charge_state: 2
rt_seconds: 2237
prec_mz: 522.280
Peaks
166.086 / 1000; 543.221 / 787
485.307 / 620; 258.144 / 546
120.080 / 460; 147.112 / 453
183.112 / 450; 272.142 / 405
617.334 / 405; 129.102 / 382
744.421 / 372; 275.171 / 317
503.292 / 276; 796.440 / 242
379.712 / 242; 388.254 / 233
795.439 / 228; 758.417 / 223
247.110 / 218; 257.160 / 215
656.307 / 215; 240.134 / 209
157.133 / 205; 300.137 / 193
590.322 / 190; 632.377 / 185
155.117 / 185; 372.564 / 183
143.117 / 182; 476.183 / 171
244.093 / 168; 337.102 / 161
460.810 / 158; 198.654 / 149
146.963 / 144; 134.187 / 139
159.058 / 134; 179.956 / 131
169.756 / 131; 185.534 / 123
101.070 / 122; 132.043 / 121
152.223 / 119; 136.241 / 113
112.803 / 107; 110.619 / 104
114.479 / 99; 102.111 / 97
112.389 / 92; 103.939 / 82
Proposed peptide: [Delta:H(2)C(2)]-IC[Carbamidomethyl]NEILQK
Confidence: 90%
Bond coverage: 5 of 7 | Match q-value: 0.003 | Protein match: Transcriptional regulator, AraC family (Fjoh_1732, A5FJ56) | Organism: Flavobacterium johnsoniae | Measured neutral mass: 1042.545 Da
Peak assignments: imm Q 101.070 | y1-H2O 129.102 | y1 147.112 | y2-H2O 257.160 | y2-NH3 258.144 | a2 272.142 | y2 275.171 | b2 300.137 | y3 388.254 | b4 543.221 | b5 656.307 | y6 744.421

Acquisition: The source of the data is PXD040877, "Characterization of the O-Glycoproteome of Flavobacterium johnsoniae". Organism: Flavobacterium johnsoniae UW101. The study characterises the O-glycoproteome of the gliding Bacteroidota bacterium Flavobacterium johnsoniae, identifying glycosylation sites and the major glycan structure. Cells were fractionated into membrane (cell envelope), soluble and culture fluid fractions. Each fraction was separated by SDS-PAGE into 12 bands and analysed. Experimental condition: strain: UW101; extract: SDS-PAGE gel bands, trypsin digest. The digesting enzyme was trypsin. Acquisition was done on Orbitrap Fusion Lumos.